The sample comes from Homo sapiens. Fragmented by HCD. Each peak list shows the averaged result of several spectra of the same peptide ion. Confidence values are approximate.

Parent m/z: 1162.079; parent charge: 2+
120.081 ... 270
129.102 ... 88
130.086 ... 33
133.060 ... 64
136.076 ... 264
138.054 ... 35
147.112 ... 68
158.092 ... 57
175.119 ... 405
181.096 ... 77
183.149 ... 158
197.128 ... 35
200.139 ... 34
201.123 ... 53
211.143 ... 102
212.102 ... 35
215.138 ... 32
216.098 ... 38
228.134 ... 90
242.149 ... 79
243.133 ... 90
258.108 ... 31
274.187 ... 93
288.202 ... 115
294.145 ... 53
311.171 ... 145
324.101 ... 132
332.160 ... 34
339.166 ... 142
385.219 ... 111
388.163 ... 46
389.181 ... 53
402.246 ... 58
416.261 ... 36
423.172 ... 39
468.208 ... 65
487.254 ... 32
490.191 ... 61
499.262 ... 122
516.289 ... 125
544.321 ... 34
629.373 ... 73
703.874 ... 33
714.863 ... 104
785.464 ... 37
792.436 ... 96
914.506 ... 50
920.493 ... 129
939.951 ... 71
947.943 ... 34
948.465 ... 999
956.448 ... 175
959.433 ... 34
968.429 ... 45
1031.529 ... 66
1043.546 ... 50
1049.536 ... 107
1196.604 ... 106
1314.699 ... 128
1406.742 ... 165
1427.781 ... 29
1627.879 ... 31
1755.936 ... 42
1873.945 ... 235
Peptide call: [+42.0106]-TVRQNM[+15.9949]EPLFEQYINNLR
Conf.: 99%
Other possibilities: none found
Theoretical neutral mass: 2322.1427 Da
Fragment matches: 120.081 -> immonium F; 136.076 -> immonium Y; 158.092 -> y1-NH3+; 175.119 -> y1+; 215.138 -> a2+; 243.133 -> b2+; 288.202 -> y2+; 385.219 -> y3-NH3+; 402.246 -> y3+; 487.254 -> internal-EPLF; 499.262 -> y4-NH3+; 516.289 -> y4+; 629.373 -> y5+; 703.874 -> y11++; 792.436 -> y6+; 920.493 -> y7+; 1031.529 -> y8-H2O+; 1049.536 -> y8+; 1196.604 -> y9+; 1406.742 -> y11+